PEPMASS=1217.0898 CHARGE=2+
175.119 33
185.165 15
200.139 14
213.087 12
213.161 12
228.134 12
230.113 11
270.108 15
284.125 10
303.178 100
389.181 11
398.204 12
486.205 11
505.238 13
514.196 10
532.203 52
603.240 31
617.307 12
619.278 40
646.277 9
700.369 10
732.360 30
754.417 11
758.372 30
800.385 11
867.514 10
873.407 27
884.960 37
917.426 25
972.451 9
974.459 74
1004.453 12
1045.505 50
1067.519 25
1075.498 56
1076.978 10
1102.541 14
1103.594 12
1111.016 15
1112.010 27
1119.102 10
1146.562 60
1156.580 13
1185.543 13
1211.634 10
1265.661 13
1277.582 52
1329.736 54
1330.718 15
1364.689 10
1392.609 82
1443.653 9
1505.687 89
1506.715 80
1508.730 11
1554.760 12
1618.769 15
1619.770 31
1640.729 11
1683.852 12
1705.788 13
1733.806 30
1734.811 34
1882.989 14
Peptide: IVAPDGFDIIDMTAGGQINSDQR, probability 0.99
PTMs: none | Error: +0.4 ppm | Observed mass: 2432.165 Da | Order not shown by the fragments: I1-V2, P4-F7, G16-Q17, S20-D21
Fragment annotation:
175.119 33 "y1"
185.165 15 "a2"
200.139 14 "int. IN-CO"
213.087 12 "int. PD"
213.161 12 "b2"
228.134 12 "int. IN"
230.113 11 "int. TAG"
270.108 15 "int. PDG"
284.125 10 "int. APD"
303.178 100 "y2"
389.181 11 "unknown"
398.204 12 "unknown"
486.205 11 "unknown"
505.238 13 "y4"
514.196 10 "unknown"
532.203 52 "int. PDGFD"
603.240 31 "unknown"
617.307 12 "unknown"
619.278 40 "y5"
646.277 9 "unknown"
700.369 10 "b7"
732.360 30 "y6"
754.417 11 "unknown"
758.372 30 "unknown"
800.385 11 "unknown"
867.514 10 "unknown"
873.407 27 "unknown"
884.960 37 "unknown"
917.426 25 "y8"
972.451 9 "unknown"
974.459 74 "y9"
1004.453 12 "unknown"
1045.505 50 "y10"
1067.519 25 "unknown"
1075.498 56 "y20++"
1076.978 10 "unknown"
1102.541 14 "unknown"
1103.594 12 "unknown"
1111.016 15 "y21++"
1112.010 27 "unknown"
1119.102 10 "unknown"
1146.562 60 "y11"
1156.580 13 "b11"
1185.543 13 "unknown"
1211.634 10 "unknown"
1265.661 13 "unknown"
1277.582 52 "y12"
1329.736 54 "unknown"
1330.718 15 "unknown"
1364.689 10 "unknown"
1392.609 82 "y13"
1443.653 9 "unknown"
1505.687 89 "y14"
1506.715 80 "unknown"
1508.730 11 "unknown"
1554.760 12 "unknown"
1618.769 15 "y15"
1619.770 31 "unknown"
1640.729 11 "unknown"
1683.852 12 "unknown"
1705.788 13 "unknown"
1733.806 30 "y16"
1734.811 34 "y16 13C"
1882.989 14 "unknown"

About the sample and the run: organism=Homo sapiens. Recorded for this sample: material: peripheral blood mononuclear cell nuclear extract; treatment: none (nuclear proteome); extract: nuclear extract, FASP digest; method: label-free, SAX fractionation; fraction: SAX pH 3. The fragmentation method was HCD.